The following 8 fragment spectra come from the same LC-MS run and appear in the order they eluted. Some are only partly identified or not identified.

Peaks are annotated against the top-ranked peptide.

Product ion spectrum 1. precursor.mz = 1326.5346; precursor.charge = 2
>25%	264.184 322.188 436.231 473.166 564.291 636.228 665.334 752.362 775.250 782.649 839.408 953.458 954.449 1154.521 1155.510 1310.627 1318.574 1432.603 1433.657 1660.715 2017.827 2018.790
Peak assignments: 1154.521 -> y10+, 839.408 -> y7+, 436.231 -> y3+, 953.458 -> y8+, 752.362 -> y6+, 1660.715 -> y14+, 636.228 -> b5+, 665.334 -> y5+, 564.291 -> y4+, 473.166 -> b4+, 322.188 -> y2+
Putative peptide: DDNQYNQNNDNYSNNSSTQNFR 99%
PTMs: none | Formula: C105H150N36O46 | Intensity explained: 54% | Order not shown by the fragments: D1-Q4, N6-N8, N9-Y12, S13-N14, F21-R22

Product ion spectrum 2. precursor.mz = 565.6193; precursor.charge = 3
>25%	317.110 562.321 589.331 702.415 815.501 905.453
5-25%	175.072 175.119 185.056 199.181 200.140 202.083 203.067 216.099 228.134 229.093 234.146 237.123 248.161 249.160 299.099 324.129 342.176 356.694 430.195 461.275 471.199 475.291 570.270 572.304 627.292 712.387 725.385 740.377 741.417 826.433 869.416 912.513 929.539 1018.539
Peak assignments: 562.321 -> y5+, 627.292 -> b6+, 234.146 -> y2+, 740.377 -> b7+, 826.433 -> y7+, 324.129 -> b3+, 725.385 -> y6+, 471.199 -> b4+, 869.416 -> b8+, 570.270 -> b5+, 461.275 -> y4+
Putative peptide: GEHFVGLETYTNISK 99%
PTMs: none | Formula: C76H115N19O25 | Intensity explained: 23% | Order not shown by the fragments: G1-H3, N12-I13, S14-K15
Looks chimeric with: DSNLLNNITK, 2+, precursor 566.31. Ions: 203.067 -> b2+, 248.161 -> y2+, 317.110 -> b3+, 430.195 -> b4+, 475.291 -> y4+, 589.331 -> y5+, 702.415 -> y6+, 815.501 -> y7+, 929.539 -> y8+

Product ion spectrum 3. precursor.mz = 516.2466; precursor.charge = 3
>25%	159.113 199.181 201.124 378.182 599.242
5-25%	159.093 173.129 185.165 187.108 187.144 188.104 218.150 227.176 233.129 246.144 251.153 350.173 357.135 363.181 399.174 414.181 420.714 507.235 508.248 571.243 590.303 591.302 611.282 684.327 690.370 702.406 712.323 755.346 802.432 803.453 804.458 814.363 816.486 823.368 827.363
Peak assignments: 201.124 -> y2-NH3+, 611.282 -> y5+, 508.248 -> b4+, 218.150 -> y2+, 823.368 -> b7+, 251.153 -> b2+
Putative peptide: HIEQADELFMDAK 90%
PTMs: none | Formula: C67H103N17O23S | Intensity explained: 11% | Order not shown by the fragments: H1-I2, E3-Q4, A5-E7, F9-D11, A12-K13

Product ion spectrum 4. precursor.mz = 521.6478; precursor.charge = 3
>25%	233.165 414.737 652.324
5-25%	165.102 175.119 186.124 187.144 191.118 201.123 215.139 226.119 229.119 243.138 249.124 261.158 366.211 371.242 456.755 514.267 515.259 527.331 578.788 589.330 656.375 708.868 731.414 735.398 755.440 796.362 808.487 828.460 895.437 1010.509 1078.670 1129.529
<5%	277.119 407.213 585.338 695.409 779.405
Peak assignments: 656.375 -> y6+, 175.119 -> y1+, 527.331 -> y5+, 371.242 -> y3+, 755.440 -> y7+, 215.139 -> a2+, 1078.670 -> y10+, 808.487 -> b7+, 243.138 -> b2+, 186.124 -> y3++, 695.409 -> b6+
Putative peptide: IENKPLLVEGVPVR 99%
PTMs: none | Formula: C71H123N19O20 | Intensity explained: 25% | Order not shown by the fragments: I1-E2, N3-K4, P5-L6, G10-V11, P12-V13

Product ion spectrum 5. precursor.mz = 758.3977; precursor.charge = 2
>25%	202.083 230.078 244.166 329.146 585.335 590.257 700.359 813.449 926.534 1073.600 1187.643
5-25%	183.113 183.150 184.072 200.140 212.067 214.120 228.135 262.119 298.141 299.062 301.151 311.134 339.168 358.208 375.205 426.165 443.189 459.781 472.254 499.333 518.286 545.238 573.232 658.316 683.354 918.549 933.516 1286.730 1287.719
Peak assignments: 230.078 -> b2+, 813.449 -> y7+, 926.534 -> y8+, 329.146 -> b3+, 1187.643 -> y10+, 700.359 -> y6+, 1073.600 -> y9+, 244.166 -> y2+, 590.257 -> b5+, 202.083 -> a2+, 585.335 -> y5+, 472.254 -> y4+, 358.208 -> y3+, 214.120 -> internal VN, 262.119 -> internal NF, 311.134 -> b3-H2O+, 443.189 -> b4+, 426.165 -> b4-NH3+, 200.140 -> internal LN-CO, 301.151 -> a3+, 375.205 -> internal NFI, 573.232 -> b5-NH3+, 228.135 -> internal LN, 212.067 -> b2-H2O+
Putative peptide: NDVNFIIDLNNPK 99%
PTMs: none | Formula: C67H106N18O22 | Intensity explained: 80% | Order not shown by the fragments: N1-D2, P12-K13

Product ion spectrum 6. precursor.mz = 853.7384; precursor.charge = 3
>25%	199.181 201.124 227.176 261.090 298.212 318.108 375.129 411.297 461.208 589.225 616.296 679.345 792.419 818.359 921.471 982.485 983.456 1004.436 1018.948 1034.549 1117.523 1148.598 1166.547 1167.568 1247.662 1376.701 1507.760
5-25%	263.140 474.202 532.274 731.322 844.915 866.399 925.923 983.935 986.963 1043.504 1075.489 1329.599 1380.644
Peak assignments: 616.296 -> y5+, 1004.436 -> y8+, 818.359 -> y7+, 461.208 -> internal MTDL, 679.345 -> b6-H2O+, 1117.523 -> y9+, 982.485 -> b9+, 731.322 -> y6+, 1329.599 -> b12+, 866.399 -> b8-NH3+
Putative peptide: NKEPLDEGVMTDLLWSDPNEEK 90%
PTMs: none | Formula: C110H171N27O41S | Intensity explained: 28% | Order not shown by the fragments: N1-V9, M10-D12, P18-K22

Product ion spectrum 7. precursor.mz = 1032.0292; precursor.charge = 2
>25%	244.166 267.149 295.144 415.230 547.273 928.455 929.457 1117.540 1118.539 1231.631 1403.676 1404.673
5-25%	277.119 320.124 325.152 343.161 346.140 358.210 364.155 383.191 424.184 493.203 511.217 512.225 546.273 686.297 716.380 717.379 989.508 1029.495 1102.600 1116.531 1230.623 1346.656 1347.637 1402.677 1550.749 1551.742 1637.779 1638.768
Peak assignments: 1102.600 -> y9+, 343.161 -> b3+, 325.152 -> b3-H2O+, 989.508 -> y8+
Putative peptide: EVNVENYLLEC[Carbamidomethyl]NNIIVK 60%

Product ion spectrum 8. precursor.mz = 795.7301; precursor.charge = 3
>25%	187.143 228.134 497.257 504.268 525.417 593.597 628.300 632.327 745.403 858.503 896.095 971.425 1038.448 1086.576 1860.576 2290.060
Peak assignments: 1086.576 -> y9+, 745.403 -> y6+, 228.134 -> internal LN, 971.425 -> b8+, 632.327 -> y5+, 858.503 -> y7+, 504.268 -> y4+
Putative peptide: SNENHEFLNTINNLIQEEVK 90%
PTMs: none | Formula: C102H161N29O37 | Intensity explained: 56% | Order not shown by the fragments: S1-L8, N9-I11, E17-K20

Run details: Biotin labelling (50 µM); streptavidin bead enrichment; SP3 tryptic digestion; nanoLC on HSS-T3 C18 with a 40-min gradient; Orbitrap Exploris 480 positive-mode DDA Top10; label-free quantification in MaxQuant; three technical replicates. Conditions of this sample: organism: Plasmodium falciparum; strain: NF54; extract: streptavidin pull-down of biotinylated proteins; method: nanoLC-MS/MS Orbitrap Exploris 480 DDA positive mode. Proteolysis was carried out with trypsin. Dissociation method: HCD.